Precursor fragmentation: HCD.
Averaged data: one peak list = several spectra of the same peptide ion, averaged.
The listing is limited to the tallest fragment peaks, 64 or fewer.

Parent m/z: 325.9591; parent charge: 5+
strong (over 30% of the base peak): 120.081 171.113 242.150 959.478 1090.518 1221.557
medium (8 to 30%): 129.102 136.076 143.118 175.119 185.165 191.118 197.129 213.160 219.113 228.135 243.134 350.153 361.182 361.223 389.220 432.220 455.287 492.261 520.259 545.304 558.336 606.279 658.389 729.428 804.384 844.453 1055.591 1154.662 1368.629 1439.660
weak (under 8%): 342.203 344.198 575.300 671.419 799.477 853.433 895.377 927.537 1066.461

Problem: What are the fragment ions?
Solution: 175.119 -> y1 +R | 361.182 -> y3 +GE | 432.220 -> y4 +A | 545.304 -> y5 +L | 658.389 -> y6 +L | 729.428 -> y7 +A | 844.453 -> y8 +D | 959.478 -> y9 +D | 171.113 -> b2 +AV | 242.150 -> b3 +A | 389.220 -> b4 +F | 520.259 -> b5 +M | 143.118 -> a2 | 361.223 -> a4 | 492.261 -> a5 | 191.118 -> int(AF-CO) | 219.113 -> int(AF) | 350.153 -> int(AFM) | 120.081 -> F immonium

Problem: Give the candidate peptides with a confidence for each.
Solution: AVAFMM[Oxidation]DDALLAGER
Chance of being right: 90%
Lower-ranked matches: AVAFM[Oxidation]MDDALLAGER (10%)
Same sequence; the site is what is uncertain.

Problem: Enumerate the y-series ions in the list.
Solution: y1, y3, y4, y5, y6, y7, y8 and y9.

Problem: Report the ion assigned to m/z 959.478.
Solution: The peak at m/z 959.478 belongs to y9, i.e. the last 9 residues (DDALLAGER), charge 1+.

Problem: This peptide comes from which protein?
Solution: Glutamate/aspartate import solute-binding protein (gltI, P37902), residues 199 to 213.

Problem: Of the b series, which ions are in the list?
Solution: b2, b3, b4 and b5.